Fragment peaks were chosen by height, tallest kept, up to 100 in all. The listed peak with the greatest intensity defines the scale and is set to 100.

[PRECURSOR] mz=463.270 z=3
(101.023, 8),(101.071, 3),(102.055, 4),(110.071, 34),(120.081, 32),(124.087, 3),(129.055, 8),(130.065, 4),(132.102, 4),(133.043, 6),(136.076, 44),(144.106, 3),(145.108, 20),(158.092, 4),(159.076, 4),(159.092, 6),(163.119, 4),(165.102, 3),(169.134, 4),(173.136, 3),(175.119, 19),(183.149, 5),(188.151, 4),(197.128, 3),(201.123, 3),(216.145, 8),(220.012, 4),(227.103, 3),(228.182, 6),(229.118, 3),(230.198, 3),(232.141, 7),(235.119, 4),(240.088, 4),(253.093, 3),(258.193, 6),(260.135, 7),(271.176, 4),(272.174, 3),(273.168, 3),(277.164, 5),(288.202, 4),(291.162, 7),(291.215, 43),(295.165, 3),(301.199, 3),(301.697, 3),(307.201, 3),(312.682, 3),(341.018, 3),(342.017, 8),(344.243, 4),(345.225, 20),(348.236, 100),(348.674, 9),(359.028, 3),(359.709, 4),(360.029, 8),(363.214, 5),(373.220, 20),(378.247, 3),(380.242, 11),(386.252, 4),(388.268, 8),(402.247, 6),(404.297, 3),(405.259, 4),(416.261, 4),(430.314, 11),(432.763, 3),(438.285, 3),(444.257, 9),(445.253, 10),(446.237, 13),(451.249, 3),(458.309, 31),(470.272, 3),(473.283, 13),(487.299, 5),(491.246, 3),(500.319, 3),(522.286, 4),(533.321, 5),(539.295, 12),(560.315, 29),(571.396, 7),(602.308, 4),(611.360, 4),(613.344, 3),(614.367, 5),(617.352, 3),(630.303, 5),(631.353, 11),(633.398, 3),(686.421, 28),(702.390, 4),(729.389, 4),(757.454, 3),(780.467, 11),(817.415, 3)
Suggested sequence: (itraq4)-SLLLDAASGQLR
Estimated probability: 0.99
Modified residues: an iTRAQ 4-plex tag on the N-terminus | Formula: C57[13C]3H106N17[15N]O19 | Theoretical neutral mass: 1386.7953 Da | Matched intensity: 26% | Backbone bonds with an ion: 11 of 11 | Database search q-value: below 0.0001 | Source protein: Putative phospholipase B-like 2 (Plbd2, Q3TCN2) | Protein positions: 68-79 | Organism: Mus musculus | Stretches of unproven order: none
Assigned peaks:
101.071 Q immonium
145.108 cleaved tag
158.092 y1-17
175.119 y1
232.141 b1
271.176 y2-17
288.202 y2
345.225 b2
416.261 y3
430.314 a3
458.309 b3
473.283 y4
560.315 y5
571.396 b4
613.344 y6-18
631.353 y6
686.421 b5
702.390 y7
757.454 b6
817.415 y8

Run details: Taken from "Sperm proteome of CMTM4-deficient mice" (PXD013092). Sample from Mus musculus. The digestion used trypsin. Acquired on Q Exactive.